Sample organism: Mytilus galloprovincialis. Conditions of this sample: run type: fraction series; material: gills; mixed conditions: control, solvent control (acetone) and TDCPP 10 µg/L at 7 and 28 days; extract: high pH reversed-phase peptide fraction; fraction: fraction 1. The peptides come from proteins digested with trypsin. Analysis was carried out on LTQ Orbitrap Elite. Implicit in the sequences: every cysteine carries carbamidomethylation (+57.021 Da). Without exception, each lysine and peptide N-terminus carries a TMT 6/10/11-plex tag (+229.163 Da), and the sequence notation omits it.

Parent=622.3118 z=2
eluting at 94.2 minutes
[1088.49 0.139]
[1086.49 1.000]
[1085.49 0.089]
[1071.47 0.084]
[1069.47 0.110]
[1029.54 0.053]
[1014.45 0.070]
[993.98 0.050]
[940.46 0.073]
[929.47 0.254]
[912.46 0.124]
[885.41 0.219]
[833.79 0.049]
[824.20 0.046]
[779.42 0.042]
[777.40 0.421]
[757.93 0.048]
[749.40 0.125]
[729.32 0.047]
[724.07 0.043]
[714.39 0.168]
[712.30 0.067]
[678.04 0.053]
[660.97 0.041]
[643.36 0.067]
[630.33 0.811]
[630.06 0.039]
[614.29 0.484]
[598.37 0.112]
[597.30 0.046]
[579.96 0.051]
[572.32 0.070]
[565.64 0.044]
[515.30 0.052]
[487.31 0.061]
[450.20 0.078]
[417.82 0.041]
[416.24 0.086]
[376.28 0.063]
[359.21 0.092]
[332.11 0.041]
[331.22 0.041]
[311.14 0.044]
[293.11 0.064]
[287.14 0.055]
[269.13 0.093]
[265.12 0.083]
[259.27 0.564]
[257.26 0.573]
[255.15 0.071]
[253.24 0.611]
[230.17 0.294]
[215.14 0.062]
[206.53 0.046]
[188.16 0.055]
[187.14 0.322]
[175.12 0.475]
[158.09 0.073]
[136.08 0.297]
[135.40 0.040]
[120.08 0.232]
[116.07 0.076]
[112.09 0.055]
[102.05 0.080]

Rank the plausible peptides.
EGVDFYER (99%)

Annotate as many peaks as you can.
175.12 is y1, 614.29 is y4, 729.32 is y5, 885.41 is y7, 359.21 is b1, 416.24 is b2, 515.30 is b3, 630.33 is b4, 777.40 is b5, 940.46 is b6, 158.09 is y1-NH3, 287.14 is y2-NH3, 450.20 is y3-NH3, 712.30 is y5-NH3, 331.22 is a1, 487.31 is a3, 749.40 is a5, 912.46 is a6, 102.05 is Imm-E, 112.09 is Imm-R-NH3, 120.08 is Imm-F, 136.08 is Imm-Y, 230.17 is cleaved tag

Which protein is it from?
Apple domain-containing protein (MGAL_10B049696, A0A8B6CCQ6), residues 202 to 209.